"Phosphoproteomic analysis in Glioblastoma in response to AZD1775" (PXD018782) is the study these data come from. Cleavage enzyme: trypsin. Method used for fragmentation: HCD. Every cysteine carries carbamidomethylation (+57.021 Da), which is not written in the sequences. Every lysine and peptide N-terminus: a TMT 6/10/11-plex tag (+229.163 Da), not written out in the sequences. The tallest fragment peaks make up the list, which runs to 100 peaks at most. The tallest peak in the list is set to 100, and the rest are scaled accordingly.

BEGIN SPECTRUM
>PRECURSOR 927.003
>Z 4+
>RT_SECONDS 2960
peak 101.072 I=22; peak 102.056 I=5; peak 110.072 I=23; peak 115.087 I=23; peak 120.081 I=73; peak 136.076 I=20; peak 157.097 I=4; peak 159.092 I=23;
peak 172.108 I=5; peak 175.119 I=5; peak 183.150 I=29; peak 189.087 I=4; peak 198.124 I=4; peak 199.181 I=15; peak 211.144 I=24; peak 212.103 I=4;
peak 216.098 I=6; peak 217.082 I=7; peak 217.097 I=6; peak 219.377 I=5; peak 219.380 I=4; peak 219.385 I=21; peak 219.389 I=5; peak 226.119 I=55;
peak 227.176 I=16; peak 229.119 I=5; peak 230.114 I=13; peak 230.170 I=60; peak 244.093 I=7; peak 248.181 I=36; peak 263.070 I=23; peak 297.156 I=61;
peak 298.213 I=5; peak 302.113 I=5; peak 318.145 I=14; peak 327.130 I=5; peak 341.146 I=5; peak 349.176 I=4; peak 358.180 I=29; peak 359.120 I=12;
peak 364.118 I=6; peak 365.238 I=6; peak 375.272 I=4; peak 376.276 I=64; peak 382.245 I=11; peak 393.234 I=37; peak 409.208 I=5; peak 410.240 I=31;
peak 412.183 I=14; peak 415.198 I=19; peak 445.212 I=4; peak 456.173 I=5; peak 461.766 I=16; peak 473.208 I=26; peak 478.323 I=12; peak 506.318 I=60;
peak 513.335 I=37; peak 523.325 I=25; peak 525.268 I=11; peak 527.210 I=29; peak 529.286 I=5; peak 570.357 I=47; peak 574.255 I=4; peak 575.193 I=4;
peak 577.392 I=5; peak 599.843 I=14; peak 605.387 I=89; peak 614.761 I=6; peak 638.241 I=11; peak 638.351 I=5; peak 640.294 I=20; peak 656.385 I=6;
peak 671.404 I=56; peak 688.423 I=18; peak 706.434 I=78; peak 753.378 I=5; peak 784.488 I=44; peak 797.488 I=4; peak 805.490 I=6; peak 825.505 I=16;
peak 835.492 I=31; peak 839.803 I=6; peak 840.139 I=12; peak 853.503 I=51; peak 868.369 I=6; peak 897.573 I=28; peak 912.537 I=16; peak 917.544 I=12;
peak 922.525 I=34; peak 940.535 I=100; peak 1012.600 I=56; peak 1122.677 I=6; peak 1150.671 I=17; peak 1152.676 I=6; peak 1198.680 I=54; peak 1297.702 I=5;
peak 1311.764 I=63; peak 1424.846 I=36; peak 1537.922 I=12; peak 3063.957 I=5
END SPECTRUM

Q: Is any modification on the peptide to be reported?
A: Affirmative: oxidation on M9.

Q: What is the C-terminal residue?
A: Lysine (K)

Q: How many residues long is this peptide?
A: Length: 28 residues.

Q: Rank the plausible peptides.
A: {"YLVTFSPLM(+15.99)DTQDDPQAIIIWDILTGHK": 0.99}

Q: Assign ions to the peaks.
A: immonium Q 101.072, immonium H 110.072, immonium F 120.081, immonium Y 136.076, immonium W 159.092, int PL-CO 183.150, int DT-CO 189.087, int PQ-CO 198.124, int II-CO 199.181, int PL 211.144, int TQ-H2O 212.103, int QD-CO 216.098, int DT 217.082, int PQ 226.119, int II 227.176, int DI 229.119, int TQ 230.114, intact tag 230.170, int QD 244.093, int M(+15.99)D 263.070, int PQA 297.156, int AII 298.213, int WD 302.113, int DPQ 341.146, int PLM(+15.99) 358.180, int QDD 359.120, int M(+15.99)DT 364.118, a1 365.238, y1 376.276, b1 393.234, int PQAI 410.240, int DPQA 412.183, int IWD 415.198, int SPLM(+15.99) 445.212, int QDDP 456.173, int PLM(+15.99)D 473.208, a2 478.323, b2 506.318, y2 513.335, int PQAII 523.325, y3 570.357, int PLM(+15.99)DT 574.255, a3 577.392, y8++ 599.843, b3 605.387, y9++ 656.385, y4 671.404, b4-H2O 688.423, b4 706.434, y5 784.488, a5 825.505, b5-H2O 835.492, b5 853.503, y6 897.573, a6 912.537, y14++ 917.544, b6-H2O 922.525, b6 940.535, y7 1012.600, a8 1122.677, b8 1150.671, y8 1198.680, b9 1297.702, y9 1311.764, y10 1424.846, y11 1537.922

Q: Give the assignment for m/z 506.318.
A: mz=506.318; ion=b2; description=the first 2 residues (YL), charge 1+